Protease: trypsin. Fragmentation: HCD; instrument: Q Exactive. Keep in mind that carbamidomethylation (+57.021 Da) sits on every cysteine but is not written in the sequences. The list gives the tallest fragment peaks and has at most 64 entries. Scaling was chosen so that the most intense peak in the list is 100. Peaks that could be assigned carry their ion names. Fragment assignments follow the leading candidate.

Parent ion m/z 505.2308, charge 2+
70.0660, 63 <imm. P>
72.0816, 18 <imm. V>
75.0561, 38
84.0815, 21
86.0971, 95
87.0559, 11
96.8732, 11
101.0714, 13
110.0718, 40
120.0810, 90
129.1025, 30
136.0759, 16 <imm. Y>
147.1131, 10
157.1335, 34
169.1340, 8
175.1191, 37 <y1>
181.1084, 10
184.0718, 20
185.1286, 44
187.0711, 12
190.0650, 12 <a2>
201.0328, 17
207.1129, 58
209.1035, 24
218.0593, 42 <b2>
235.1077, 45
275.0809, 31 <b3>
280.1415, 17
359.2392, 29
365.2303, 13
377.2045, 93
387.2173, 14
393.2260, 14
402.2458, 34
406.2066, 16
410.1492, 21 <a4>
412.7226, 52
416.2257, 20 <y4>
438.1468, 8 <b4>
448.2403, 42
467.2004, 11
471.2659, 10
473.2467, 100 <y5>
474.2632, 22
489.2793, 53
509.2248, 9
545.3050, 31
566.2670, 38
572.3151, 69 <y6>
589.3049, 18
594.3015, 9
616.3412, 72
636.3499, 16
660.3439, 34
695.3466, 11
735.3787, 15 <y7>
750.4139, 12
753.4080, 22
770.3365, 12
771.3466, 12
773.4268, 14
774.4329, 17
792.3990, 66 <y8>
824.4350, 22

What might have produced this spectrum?
GCGYVGPSGR
Estimated probability: 0.99
Likely co-fragmented peptide: IAAHAADIAR/2 at m/z 504.78, with 185.1286 -> b2 | 359.2392 -> y3 | 393.2260 -> b4 | 545.3050 -> y5 | 616.3412 -> y6 | 824.4350 -> y8